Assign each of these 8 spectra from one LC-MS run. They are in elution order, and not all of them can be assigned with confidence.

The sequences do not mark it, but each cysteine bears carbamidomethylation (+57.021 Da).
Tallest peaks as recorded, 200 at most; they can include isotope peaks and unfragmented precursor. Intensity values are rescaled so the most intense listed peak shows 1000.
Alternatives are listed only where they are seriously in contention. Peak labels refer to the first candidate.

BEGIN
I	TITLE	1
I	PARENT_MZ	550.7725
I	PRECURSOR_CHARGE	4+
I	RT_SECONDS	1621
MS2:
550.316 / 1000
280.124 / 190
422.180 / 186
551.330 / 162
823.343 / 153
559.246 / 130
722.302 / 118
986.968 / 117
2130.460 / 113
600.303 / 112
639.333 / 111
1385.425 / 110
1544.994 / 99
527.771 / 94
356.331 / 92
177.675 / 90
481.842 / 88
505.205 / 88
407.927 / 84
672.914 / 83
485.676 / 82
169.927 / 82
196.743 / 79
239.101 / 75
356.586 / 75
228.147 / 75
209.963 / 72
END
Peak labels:
- y_4(2+), 280.124
- y_3, 422.180
- y_4, 559.246
- b_11(2+), 639.333
- y_5, 722.302
- y_6, 823.343
Candidate sequences:
1. KVGSQYRLEDTVTYHCSR isolated at M+1 | 90%

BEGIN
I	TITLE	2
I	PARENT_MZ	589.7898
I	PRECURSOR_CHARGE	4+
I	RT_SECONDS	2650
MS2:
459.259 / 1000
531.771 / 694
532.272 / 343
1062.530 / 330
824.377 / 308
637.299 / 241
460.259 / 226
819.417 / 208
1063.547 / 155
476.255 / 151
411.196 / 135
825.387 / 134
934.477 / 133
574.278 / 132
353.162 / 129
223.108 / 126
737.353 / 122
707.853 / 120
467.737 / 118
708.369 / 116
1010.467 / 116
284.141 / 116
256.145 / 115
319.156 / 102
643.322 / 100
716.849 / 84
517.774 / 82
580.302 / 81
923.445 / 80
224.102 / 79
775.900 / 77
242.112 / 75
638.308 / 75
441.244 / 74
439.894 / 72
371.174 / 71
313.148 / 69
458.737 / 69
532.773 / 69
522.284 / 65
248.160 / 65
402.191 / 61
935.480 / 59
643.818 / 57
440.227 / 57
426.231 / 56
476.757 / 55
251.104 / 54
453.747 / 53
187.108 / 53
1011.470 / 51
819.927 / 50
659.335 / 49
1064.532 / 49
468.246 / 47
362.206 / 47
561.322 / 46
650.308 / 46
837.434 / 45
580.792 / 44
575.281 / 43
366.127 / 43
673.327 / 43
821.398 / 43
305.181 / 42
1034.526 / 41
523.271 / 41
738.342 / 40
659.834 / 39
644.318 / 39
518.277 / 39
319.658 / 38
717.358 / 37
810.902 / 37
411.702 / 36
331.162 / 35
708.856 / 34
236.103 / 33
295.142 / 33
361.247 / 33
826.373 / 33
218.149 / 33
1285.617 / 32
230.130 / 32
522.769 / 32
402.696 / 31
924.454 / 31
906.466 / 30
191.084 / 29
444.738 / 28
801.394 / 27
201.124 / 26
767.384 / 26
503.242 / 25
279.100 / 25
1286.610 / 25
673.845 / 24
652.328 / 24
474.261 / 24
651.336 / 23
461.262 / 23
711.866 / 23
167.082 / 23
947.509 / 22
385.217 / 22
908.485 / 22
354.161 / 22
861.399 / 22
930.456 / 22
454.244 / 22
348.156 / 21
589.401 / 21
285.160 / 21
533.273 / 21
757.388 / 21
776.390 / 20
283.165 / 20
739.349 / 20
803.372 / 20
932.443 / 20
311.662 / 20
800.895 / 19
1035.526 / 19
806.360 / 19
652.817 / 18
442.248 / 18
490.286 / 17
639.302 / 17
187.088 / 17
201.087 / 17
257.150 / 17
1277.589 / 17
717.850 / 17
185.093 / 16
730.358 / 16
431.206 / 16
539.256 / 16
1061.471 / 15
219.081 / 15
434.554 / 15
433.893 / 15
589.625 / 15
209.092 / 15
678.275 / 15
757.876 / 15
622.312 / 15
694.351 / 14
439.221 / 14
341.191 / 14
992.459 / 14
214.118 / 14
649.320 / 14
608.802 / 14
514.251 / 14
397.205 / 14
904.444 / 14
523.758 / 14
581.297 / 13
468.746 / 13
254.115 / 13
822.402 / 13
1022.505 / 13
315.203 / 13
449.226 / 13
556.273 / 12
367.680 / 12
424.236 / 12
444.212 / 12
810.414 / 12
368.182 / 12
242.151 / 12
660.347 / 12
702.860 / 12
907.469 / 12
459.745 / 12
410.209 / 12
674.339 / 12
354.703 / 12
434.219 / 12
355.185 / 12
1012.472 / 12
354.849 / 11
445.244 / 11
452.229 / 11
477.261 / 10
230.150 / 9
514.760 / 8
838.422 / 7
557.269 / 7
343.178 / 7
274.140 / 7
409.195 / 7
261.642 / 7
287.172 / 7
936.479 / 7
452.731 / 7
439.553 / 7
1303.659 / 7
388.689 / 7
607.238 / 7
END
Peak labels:
- PS-18 internal, 167.082
- PS internal, 185.093
- SV internal, 187.108
- a_2, 201.124
- y_2, 218.149
- SY-28 internal, 223.108
- PGS-18 internal, 224.102
- y_5(2+), 230.130
- PGS internal, 242.112
- LQ internal, 242.151
- SY internal, 251.104
- PW-28 internal, 256.145
- PW-28 internal 13C, 257.150
- b_4(2+), 261.642
- SVS internal, 274.140
- YD internal, 279.100
- PW internal, 284.141
- y_3-18, 287.172
- y_3, 305.181
- PGSA internal, 313.148
- b_5(2+), 319.156
- b_5(2+) 13C, 319.658
- PWS-18 internal, 353.162
- b_9(3+), 354.849
- b_9(3+) 13C, 355.185
- y_4, 362.206
- SYD internal, 366.127
- b_6(2+), 367.680
- b_6(2+) 13C, 368.182
- PWS internal, 371.174
- b_3, 385.217
- b_7-18(2+), 402.191
- b_7-18(2+) 13C, 402.696
- RHD internal, 409.195
- b_7(2+), 411.196
- PSLQ internal, 426.231
- y_5-18, 441.244
- y_5-18 13C, 442.248
- b_11(3+), 449.226
- b_8-18(2+), 458.737
- y_5, 459.259
- y_5 13C, 460.259
- y_5 13C2, 461.262
- b_8(2+), 467.737
- b_4, 522.284
- b_9-18(2+), 522.769
- b_9-18(2+) 13C, 523.271
- b_9(2+), 531.771
- b_9(2+) 13C, 532.272
- b_9(2+) 13C2, 532.773
- b_9(2+) 13C3, 533.273
- y_6-18, 556.273
- PWSVS internal, 557.269
- y_6, 574.278
- y_6 13C, 575.281
- b_10(2+), 580.302
- b_5, 637.299
- b_5 13C, 638.308
- b_11(2+), 673.327
- b_12-18(2+), 707.853
- b_12(2+), 716.849
- y_7, 737.353
- b_13-18(2+), 757.388
- b_13-17(2+), 757.876
- b_14-18(2+), 800.895
- b_14-17(2+), 801.394
- b_7-18, 803.372
- y_8-18, 806.360
- b_7, 821.398
- b_7 13C, 822.402
- y_8, 824.377
- y_8 13C, 825.387
- y_9, 923.445
- y_9 13C, 924.454
- b_8, 934.477
- b_8 13C, 935.480
- b_8 13C2, 936.479
- y_10-18, 992.459
- y_10, 1010.467
- y_10 13C, 1011.470
- y_10 13C2, 1012.472
- b_9, 1062.530
Candidate sequences:
1. DIRHDPSLQPWSVSYDPGSAK isolated at M+1 | 99%

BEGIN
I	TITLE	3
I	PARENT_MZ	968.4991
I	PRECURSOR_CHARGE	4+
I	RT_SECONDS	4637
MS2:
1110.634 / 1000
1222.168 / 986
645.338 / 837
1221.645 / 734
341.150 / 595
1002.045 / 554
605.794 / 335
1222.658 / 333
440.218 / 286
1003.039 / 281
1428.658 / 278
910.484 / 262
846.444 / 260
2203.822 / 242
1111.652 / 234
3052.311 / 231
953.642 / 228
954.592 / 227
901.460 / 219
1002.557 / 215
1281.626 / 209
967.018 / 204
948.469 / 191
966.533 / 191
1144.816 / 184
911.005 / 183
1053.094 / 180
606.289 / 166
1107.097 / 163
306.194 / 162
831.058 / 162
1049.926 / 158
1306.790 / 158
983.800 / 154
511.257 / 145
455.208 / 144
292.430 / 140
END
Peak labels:
- b_12(2+), 605.794
- y_5, 645.338
- y_16-17(2+), 901.460
- b_10, 948.469
- y_17(2+), 966.533
- y_18(2+), 1002.045
- y_20-17(2+), 1107.097
- y_10, 1110.634
- y_22(2+), 1221.645
- b_13, 1281.626
- b_14, 1428.658
Candidate sequences:
1. FGSKDGVGTVFDAFPDQVAIQLNDTHPALAIPELMR isolated at M+1 | 60%

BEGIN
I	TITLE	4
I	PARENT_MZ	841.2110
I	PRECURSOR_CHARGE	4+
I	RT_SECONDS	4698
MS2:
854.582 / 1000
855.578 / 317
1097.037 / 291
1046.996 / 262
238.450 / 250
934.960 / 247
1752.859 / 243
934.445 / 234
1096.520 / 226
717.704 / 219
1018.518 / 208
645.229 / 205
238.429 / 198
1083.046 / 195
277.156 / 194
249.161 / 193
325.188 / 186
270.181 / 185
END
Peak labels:
- a_2, 249.161
- b_2, 277.156
- b_16(2+), 934.445
- b_18(2+), 1046.996
- b_19(2+), 1096.520
- b_15, 1752.859
Candidate sequences:
1. LYIDSYEKDAAKINQDPQVMLAPLISIALK isolated at M+1 | 60%

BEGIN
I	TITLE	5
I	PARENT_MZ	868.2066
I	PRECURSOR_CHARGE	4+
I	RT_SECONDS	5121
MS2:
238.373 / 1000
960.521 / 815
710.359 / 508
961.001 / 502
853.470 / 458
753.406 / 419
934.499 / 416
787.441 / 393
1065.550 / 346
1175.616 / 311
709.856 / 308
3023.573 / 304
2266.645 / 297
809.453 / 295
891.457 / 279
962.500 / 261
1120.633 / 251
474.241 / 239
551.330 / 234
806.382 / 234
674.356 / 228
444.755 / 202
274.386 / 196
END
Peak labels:
- y_4, 551.330
- b_5, 674.356
- b_12-18(2+), 710.359
- b_6, 787.441
- y_14(2+), 809.453
- b_7, 934.499
- y_17(2+), 960.521
- y_8, 1065.550
- b_9, 1120.633
- y_21(2+), 1175.616
Candidate sequences:
1. QFRELLFSVDN(+0.98)SISQSIGGVILFHETLYQK | 25%
2. QFRELLFSVDNSISQSIGGVILFHETLYQ(+0.98)K | 15%
3. QFRELLFSVDNSISQ(+0.98)SIGGVILFHETLYQK | 10%
4. QFRELLFSVDNSISQSIGGVILFHETLYQK isolated at M+1 | 5%
The 1 Da shift has two readings: isotope or deamidation.

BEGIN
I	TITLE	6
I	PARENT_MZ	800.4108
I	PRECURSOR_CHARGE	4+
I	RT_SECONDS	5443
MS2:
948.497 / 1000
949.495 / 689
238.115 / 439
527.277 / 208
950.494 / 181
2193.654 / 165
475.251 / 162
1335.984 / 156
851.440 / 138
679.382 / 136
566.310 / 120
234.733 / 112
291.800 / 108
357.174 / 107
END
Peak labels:
- QLD internal, 357.174
- y_4, 566.310
- y_5, 679.382
- y_7, 851.440
- y_8, 948.497
- y_8 13C, 949.495
- y_8 13C2, 950.494
Candidate sequences:
1. STQLDYVDLYIIHFPMALQPGDIFFPR isolated at M+2 | 60%

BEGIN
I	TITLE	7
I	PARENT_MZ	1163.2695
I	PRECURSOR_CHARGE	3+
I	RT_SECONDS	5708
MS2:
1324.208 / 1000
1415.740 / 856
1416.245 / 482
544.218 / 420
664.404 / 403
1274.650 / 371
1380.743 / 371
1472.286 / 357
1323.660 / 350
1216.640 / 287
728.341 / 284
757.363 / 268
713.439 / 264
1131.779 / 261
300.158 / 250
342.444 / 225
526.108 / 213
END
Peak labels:
- b_3, 300.158
- b_5, 544.218
- y_6, 664.404
- b_7, 728.341
- y_21(2+), 1216.640
- y_23(2+), 1323.660
- y_25(2+), 1415.740
- y_25(2+) 13C, 1416.245
- y_26(2+), 1472.286
Candidate sequences:
1. DLADELALVDVIEDKLKGEMMDLQ(+0.98)HGSLFLK isolated at M+1 | 60%

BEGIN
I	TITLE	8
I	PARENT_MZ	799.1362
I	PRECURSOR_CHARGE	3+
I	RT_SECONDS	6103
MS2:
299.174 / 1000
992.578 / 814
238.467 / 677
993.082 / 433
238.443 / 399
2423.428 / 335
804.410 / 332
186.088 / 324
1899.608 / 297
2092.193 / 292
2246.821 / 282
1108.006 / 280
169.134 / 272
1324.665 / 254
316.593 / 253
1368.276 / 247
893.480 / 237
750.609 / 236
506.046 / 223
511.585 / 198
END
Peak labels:
- b_2, 186.088
- b_3, 299.174
- y_8, 804.410
Candidate sequences:
1. QGLLPVLESLKVSILAAIDEASK isolated at M+1 | 60%

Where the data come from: The origin of the sample is Rattus norvegicus. Cells lysed in IP lysis buffer; media proteins acetone-precipitated; urea denaturation, TCEP reduction, iodoacetamide alkylation, trypsin digestion, C18 tip desalting; LC-MS/MS on Q Exactive. Sample conditions: treatment: vehicle (DMSO); dose: 0 µM (1% DMSO); time: 24 h. The proteins underwent trypsin digestion. Instrument = Q Exactive.